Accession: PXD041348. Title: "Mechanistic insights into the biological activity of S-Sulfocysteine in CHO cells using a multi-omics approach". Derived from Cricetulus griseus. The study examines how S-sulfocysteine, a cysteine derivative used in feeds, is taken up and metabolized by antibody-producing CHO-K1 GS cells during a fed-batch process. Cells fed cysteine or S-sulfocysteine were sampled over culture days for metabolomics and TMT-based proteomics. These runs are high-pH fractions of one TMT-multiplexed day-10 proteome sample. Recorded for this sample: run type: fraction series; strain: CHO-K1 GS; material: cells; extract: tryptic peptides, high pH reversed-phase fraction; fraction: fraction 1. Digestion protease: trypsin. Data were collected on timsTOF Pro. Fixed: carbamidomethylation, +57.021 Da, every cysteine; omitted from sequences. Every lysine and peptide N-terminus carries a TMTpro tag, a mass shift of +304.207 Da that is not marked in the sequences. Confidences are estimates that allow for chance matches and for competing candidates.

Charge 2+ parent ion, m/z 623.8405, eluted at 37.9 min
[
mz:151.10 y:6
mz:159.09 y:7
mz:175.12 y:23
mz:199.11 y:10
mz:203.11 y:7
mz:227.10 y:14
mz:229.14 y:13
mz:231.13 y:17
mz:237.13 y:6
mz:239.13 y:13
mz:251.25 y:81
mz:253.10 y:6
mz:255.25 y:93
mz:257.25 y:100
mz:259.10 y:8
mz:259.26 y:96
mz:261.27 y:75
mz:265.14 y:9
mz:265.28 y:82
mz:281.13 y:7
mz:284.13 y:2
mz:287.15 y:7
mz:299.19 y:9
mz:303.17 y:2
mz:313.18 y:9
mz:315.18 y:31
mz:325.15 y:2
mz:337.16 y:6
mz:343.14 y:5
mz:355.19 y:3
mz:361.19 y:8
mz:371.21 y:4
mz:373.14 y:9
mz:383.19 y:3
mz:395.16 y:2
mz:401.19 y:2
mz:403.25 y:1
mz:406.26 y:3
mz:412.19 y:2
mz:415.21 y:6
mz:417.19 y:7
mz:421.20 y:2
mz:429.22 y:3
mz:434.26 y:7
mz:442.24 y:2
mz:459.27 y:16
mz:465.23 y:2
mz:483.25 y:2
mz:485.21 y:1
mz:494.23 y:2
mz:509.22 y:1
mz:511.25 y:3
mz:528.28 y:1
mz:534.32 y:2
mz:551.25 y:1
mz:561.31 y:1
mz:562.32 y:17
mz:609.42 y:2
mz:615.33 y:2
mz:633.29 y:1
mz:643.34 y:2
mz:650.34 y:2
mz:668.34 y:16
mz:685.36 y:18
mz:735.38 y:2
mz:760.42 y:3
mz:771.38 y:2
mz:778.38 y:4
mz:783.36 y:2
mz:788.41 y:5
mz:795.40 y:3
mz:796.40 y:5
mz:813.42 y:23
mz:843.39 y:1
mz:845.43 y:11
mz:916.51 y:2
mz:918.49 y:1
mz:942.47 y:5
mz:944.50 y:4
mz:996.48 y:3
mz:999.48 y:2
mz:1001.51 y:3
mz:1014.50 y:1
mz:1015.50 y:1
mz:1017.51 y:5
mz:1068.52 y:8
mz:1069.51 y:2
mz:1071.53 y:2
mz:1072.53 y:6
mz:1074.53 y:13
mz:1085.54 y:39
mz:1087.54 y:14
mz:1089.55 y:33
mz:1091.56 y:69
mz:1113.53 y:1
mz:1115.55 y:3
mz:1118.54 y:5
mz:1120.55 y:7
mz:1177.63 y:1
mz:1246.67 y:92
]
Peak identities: 175.12 y1+, 303.17 y3+, 459.27 y5+, 685.36 y7+, 813.42 y8+, 434.26 b1+, 562.32 b2+, 788.41 b4+, 845.43 b5+, 944.50 b6+, 1001.51 b7+, 442.24 y5-NH3+, 668.34 y7-NH3+, 795.40 y8-H2O+, 796.40 y8-NH3+, 771.38 b4-NH3+, 406.26 a1+, 534.32 a2+, 760.42 a4+, 615.33 precursor-NH3++, 1246.67 precursor+
Peptide: EQPEGVGAR 90%
Molecular formula: C46[13C]7H88N14[15N]2O18
Theoretical neutral mass: 1245.6638 Da
Precursor mass error: +2.1 ppm
Bonds covered: 7 of 8
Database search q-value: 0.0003
Order taken from the database: P3-E4